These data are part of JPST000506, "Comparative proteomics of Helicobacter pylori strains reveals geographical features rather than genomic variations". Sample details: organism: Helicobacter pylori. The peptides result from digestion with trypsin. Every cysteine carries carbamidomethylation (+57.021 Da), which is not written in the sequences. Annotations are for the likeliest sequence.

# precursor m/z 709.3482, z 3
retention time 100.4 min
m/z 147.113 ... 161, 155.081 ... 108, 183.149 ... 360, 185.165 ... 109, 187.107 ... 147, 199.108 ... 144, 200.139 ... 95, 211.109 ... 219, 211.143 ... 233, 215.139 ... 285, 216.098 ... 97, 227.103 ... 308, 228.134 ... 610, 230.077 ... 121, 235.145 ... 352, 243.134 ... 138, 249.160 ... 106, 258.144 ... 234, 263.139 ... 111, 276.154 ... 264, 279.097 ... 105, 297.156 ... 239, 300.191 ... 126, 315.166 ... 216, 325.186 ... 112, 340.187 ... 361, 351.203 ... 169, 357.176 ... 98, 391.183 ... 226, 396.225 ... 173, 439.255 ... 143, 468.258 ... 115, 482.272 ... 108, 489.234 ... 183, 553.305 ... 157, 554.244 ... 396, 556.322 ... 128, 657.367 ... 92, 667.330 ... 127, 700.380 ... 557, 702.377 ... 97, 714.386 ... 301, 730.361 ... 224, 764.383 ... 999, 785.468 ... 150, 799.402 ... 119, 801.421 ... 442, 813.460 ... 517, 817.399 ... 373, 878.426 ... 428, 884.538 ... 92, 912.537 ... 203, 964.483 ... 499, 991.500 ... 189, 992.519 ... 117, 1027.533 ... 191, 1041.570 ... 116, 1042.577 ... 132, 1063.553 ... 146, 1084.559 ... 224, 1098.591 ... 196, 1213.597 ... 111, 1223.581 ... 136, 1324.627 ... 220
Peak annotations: 147.113 = y1, 200.139 = a2, 211.109 = b2-NH3, 228.134 = b2, 258.144 = y2-H2O, 276.154 = y2, 297.156 = b3-H2O, 300.191 = int. SVL, 315.166 = b3, 325.186 = int. LNP, 391.183 = y3, 396.225 = b4-H2O, 489.234 = int. PIYD, 554.244 = y4, 667.330 = y5, 764.383 = y6, 878.426 = y7
Sequence: VQSVLYDNDTLNPIYDEK 0.99
Elemental formula: C94H144N22O34
Calculated mass: 2125.0215 Da
Mass error: +0.6 ppm
Bond coverage: 9 of 17
Precursor neutral mass: 2125.023 Da
Order not fixed by the main ion series: V1-Q2, V4-L11